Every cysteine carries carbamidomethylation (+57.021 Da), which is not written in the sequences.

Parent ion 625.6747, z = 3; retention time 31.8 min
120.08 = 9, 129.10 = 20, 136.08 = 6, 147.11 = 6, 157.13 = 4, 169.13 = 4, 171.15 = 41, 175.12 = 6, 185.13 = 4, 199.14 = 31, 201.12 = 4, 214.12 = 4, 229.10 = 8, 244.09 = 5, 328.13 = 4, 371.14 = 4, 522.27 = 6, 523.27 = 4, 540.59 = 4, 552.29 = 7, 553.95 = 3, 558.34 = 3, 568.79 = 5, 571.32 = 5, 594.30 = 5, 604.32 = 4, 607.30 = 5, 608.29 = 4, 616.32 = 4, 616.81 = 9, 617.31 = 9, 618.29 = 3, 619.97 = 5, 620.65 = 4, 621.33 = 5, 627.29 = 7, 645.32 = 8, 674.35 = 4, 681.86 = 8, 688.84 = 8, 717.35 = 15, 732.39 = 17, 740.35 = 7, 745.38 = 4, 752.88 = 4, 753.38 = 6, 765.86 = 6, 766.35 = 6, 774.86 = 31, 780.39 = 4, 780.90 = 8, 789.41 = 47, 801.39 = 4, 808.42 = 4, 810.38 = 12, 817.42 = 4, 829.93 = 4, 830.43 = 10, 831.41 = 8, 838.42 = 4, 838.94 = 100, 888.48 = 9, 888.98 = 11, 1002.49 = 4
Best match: VVVNTDPVSRYTQQLR
Est. probability: 90%
Formula: C81H135N25O26
Bond coverage: 6 of 15
Peak assignments:
120.08 = 9 "?", 129.10 = 20 "?", 136.08 = 6 "Imm-Y", 147.11 = 6 "?", 157.13 = 4 "?", 169.13 = 4 "?", 171.15 = 41 "a2", 175.12 = 6 "y1", 185.13 = 4 "?", 199.14 = 31 "b2", 201.12 = 4 "?", 214.12 = 4 "internal VN", 229.10 = 8 "?", 244.09 = 5 "?", 328.13 = 4 "?", 371.14 = 4 "?", 522.27 = 6 "?", 523.27 = 4 "?", 540.59 = 4 "?", 552.29 = 7 "?", 553.95 = 3 "?", 558.34 = 3 "?", 568.79 = 5 "?", 571.32 = 5 "?", 594.30 = 5 "?", 604.32 = 4 "?", 607.30 = 5 "?", 608.29 = 4 "?", 616.32 = 4 "?", 616.81 = 9 "?", 617.31 = 9 "?", 618.29 = 3 "?", 619.97 = 5 "?", 620.65 = 4 "?", 621.33 = 5 "?", 627.29 = 7 "?", 645.32 = 8 "?", 674.35 = 4 "?", 681.86 = 8 "y11^2", 688.84 = 8 "?", 717.35 = 15 "?", 732.39 = 17 "y12^2", 740.35 = 7 "?", 745.38 = 4 "?", 752.88 = 4 "?", 753.38 = 6 "?", 765.86 = 6 "?", 766.35 = 6 "?", 774.86 = 31 "?", 780.39 = 4 "?", 780.90 = 8 "y13-NH3^2", 789.41 = 47 "y13^2", 801.39 = 4 "?", 808.42 = 4 "?", 810.38 = 12 "?", 817.42 = 4 "?", 829.93 = 4 "y14-H2O^2", 830.43 = 10 "y14-NH3^2", 831.41 = 8 "?", 838.42 = 4 "?", 838.94 = 100 "y14^2", 888.48 = 9 "y15^2", 888.98 = 11 "y15^2 isotope", 1002.49 = 4 "?"

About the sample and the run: Sample details: run type: standard. Note that fragmentation was by HCD. These are synthetic peptides, not a digest.